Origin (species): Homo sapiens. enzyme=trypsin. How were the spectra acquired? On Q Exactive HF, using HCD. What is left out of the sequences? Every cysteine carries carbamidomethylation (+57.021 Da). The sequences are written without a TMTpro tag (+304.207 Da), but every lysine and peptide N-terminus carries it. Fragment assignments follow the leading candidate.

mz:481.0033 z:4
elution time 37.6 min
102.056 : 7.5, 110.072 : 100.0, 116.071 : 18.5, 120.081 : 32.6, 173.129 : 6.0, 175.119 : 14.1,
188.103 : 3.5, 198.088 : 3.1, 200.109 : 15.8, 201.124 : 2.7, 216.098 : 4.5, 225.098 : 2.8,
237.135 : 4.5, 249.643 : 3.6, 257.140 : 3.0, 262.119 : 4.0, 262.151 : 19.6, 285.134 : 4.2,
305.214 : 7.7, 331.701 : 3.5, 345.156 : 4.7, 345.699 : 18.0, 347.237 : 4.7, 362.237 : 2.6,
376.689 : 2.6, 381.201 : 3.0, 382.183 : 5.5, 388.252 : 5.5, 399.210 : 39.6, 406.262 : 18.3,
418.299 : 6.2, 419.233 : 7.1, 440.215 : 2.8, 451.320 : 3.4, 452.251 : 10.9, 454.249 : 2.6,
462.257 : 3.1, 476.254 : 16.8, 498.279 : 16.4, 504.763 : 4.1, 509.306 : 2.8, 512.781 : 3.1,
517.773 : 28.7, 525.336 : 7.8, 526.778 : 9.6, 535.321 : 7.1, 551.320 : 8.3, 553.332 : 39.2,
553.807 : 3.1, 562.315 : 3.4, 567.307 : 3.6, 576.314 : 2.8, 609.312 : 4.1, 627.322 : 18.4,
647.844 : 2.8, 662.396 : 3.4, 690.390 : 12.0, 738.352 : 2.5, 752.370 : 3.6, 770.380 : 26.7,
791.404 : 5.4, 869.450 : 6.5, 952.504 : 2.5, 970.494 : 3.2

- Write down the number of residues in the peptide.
  The peptide has 13 residues.

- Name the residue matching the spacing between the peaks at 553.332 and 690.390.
  That is a gap of 137.058, so it matches histidine (H) (residue mass 137.059).

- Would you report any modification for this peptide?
  Yes (methylation on E8).

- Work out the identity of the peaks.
  y1 at 175.119; y2 at 262.151; y3 at 399.210; y3++ at 200.109; y4 at 498.279; y4++ at 249.643; y5 at 627.322; y6 at 770.380; y7 at 869.450; y8 at 970.494; b1 at 406.262; b2 at 553.332; b3 at 690.390; b3++ at 345.699; b4++ at 419.233; b5++ at 476.254; b6++ at 526.778; b7++ at 576.314; b8++ at 647.844; y3-H2O at 381.201; y3-NH3 at 382.183; y5-H2O at 609.312; y6-H2O at 752.370; y6-H2O++ at 376.689; b2-H2O at 535.321; b6-H2O++ at 517.773; b7-H2O++ at 567.307; a2 at 525.336; a3 at 662.396; TV-CO internal at 173.129; NT-CO internal at 188.103; NT-H2O internal at 198.088; TV internal at 201.124; NT internal at 216.098; HS internal at 225.098; VH internal at 237.135; FH-CO internal at 257.140; FN internal at 262.119; FH internal at 285.134; Imm-E at 102.056; Imm-H at 110.072; Imm-F at 120.081; cleaved tag at 305.214

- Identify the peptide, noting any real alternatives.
  TFHFNTVE(me)EVHSR
Match confidence: fairly high, 90%
Other possibilities: n/a

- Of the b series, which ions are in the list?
  b1, b2, b3, b4, b5, b6, b7 and b8.